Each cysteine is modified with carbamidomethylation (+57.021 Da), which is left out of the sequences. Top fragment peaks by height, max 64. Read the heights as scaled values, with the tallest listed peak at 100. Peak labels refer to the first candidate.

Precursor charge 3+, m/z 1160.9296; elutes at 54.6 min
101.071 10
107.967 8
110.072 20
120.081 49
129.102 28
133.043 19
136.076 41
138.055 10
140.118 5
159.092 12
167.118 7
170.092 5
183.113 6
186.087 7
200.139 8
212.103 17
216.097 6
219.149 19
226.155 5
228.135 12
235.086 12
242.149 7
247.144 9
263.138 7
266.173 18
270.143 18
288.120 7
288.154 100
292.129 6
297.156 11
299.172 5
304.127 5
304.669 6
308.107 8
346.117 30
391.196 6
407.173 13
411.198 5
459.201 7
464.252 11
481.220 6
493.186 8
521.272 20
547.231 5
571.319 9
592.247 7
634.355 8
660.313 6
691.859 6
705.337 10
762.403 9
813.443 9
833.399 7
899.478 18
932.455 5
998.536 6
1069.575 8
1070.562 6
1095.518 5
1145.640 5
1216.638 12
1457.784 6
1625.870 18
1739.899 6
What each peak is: 101.071: Imm-Q, 110.072: Imm-H, 120.081: Imm-F, 129.102: y1-H2O, 133.043: Imm-C(cam), 136.076: Imm-Y, 186.087: GQ internal, 200.139: LN-CO internal, 212.103: NP internal, 219.149: a2, 228.135: LN internal, 242.149: QL internal, 247.144: b2, 263.138: VY internal, 288.120: SEA internal, 297.156: PAQ internal, 299.172: GQL internal, 308.107: FC internal, 346.117: CGQ internal, 391.196: GAVY internal, 407.173: b3, 411.198: NPAQ internal, 459.201: CGQL internal, 464.252: y4, 493.186: FCGQ internal, 521.272: y5, 592.247: b5, 634.355: y6, 705.337: b6, 762.403: y7, 813.443: y15²⁺, 833.399: b8, 899.478: y8, 932.455: b9, 998.536: y9, 1069.575: y10, 1070.562: y20²⁺, 1095.518: b10, 1216.638: y11, 1457.784: y13, 1625.870: y15, 1739.899: y16
Peptide call: VFCGQLGAVYVFSEALNPAQIFAVHQLGPGYK (confidence 99%)
Molecular formula: C163H242N40O43S | Mass error: -0.9 ppm | Explained intensity: 66% | Organism: Mus musculus | Precursor neutral mass: 3479.767 Da

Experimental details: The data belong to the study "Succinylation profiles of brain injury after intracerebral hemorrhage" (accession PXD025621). Organism(s): Mus musculus. Brain tissue lysed in urea buffer with nicotinamide and trichostatin A, trypsin-digested, succinyllysine peptides enriched with antibody beads, C18 ZipTip desalting; EASY-nLC 1200 reverse-phase gradient, Q Exactive HF(-X) data-dependent HCD, label-free quantification. Experimental condition: strain: C57BL/6; material: brain tissue; treatment: sham (saline injection); time: 3 days after surgery; extract: succinyllysine-enriched peptides. Digested with trypsin. Instrument: Q Exactive HF; fragmentation: HCD.